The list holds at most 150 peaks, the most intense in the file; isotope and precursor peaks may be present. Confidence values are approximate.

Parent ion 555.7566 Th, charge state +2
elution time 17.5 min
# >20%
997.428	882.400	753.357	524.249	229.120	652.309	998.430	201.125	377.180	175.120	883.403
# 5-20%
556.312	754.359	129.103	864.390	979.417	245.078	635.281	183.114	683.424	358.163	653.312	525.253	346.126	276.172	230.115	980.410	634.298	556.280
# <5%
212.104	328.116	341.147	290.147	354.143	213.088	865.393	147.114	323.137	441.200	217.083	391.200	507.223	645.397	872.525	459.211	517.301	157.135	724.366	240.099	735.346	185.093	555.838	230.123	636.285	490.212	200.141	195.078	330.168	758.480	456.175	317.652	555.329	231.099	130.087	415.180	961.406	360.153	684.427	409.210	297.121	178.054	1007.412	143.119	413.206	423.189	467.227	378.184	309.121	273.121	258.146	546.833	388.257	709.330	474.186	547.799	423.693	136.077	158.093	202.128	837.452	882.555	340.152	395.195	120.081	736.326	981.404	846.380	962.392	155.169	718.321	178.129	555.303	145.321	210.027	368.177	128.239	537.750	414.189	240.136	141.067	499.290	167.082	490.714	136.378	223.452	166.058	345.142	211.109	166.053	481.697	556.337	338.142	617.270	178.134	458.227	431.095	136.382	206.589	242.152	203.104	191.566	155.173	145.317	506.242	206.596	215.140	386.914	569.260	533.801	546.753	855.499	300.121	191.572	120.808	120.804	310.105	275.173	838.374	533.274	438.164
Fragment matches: 175.120 y(1) | 290.147 y(2) | 377.180 y(3) | 524.249 y(4) | 652.309 y(5) | 753.357 y(6) | 882.400 y(7) | 997.428 y(8) | 229.120 b(2) | 358.163 b(3) | 459.211 b(4) | 158.093 y(1)-17 | 273.121 y(2)-17 | 360.153 y(3)-17 | 506.242 y(4)-18 | 507.223 y(4)-17 | 634.298 y(5)-18 | 635.281 y(5)-17 | 317.652 y(5)-18^2+ | 735.346 y(6)-18 | 736.326 y(6)-17 | 368.177 y(6)-18^2+ | 864.390 y(7)-18 | 979.417 y(8)-18 | 490.212 y(8)-18^2+ | 211.109 b(2)-18 | 340.152 b(3)-18 | 441.200 b(4)-18 | 569.260 b(5)-18 | 201.125 a(2) | 330.168 a(3) | 546.753 p-18^2+ | 203.104 int(ET-28) | 212.104 int(TQ-18) | 213.088 int(ET-18) | 217.083 int(DE-28) | 230.115 int(TQ) | 231.099 int(ET) | 245.078 int(DE) | 328.116 int(DET-18) | 346.126 int(DET) | 474.186 int(DETQ) | 120.081 immonium F | 202.128 a(2) isotope | 230.123 b(2) isotope | 378.184 y(3) isotope | 490.714 y(8)-18^2+ isotope | 525.253 y(4) isotope | 636.285 y(5)-17 isotope | 653.312 y(5) isotope | 754.359 y(6) isotope | 865.393 y(7)-18 isotope | 883.403 y(7) isotope | 998.430 y(8) isotope
Assignment: IDETQFSDR - 99%
Molecular formula: C46H71N13O19
Theoretical neutral mass: 1109.4989 Da
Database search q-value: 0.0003
From protein: Uncharacterized protein (KsCSTR_12350, Q1PY78)
Protein's organism: Kuenenia stuttgartiensis
Stretches of unproven order: none

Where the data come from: Biological source: Candidatus Kuenenia stuttgartensis. The sample: run type: fraction series; strain: CSTR1; material: cell extract; extract: size exclusion fraction F3 (0.5 mL); fraction: F3. Peptides were produced with trypsin as the protease. Tandem mass spectra were obtained on Orbitrap Fusion by means of HCD fragmentation.